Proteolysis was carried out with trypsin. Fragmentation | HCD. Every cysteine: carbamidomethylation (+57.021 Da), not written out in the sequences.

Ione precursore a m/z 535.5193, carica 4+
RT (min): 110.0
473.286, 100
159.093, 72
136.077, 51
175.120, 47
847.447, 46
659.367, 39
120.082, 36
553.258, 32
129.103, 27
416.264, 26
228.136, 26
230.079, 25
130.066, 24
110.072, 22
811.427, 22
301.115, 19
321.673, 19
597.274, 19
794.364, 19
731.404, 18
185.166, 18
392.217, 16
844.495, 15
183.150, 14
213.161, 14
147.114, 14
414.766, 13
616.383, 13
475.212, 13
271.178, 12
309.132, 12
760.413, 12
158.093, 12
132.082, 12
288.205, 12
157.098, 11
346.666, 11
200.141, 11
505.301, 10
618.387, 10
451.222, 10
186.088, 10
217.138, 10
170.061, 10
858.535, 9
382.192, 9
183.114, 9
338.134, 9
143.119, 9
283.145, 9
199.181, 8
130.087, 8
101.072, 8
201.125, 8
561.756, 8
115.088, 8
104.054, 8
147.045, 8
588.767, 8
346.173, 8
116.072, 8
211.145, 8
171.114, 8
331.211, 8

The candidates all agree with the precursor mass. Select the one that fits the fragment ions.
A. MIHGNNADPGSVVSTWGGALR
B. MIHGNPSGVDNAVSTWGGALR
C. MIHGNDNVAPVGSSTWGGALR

B. The b and y ions that match come to 10 for A, 12 for B and 9 for C.

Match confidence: firm
Marked peaks:
immonium M 104.054
immonium H 110.072
internal-GV-CO 129.103
internal-AV-CO 143.119
internal-GV 157.098
y(1)-NH3 158.093
immonium W 159.093
internal-AV 171.114
y(1) 175.120
internal-NA 186.088
a(2) 217.138
internal-DN 230.079
y(2)-NH3 271.178
y(2) 288.205
internal-DNA 301.115
internal-HGN 309.132
y(6)-NH3++ 321.673
b(3) 382.192
y(4) 416.264
y(5) 473.286
b(5) 553.258
b(11)++ 561.756
b(12)-NH3++ 588.767
b(12)++ 597.274
y(6) 659.367
y(7) 760.413
b(8) 794.364
y(8) 847.447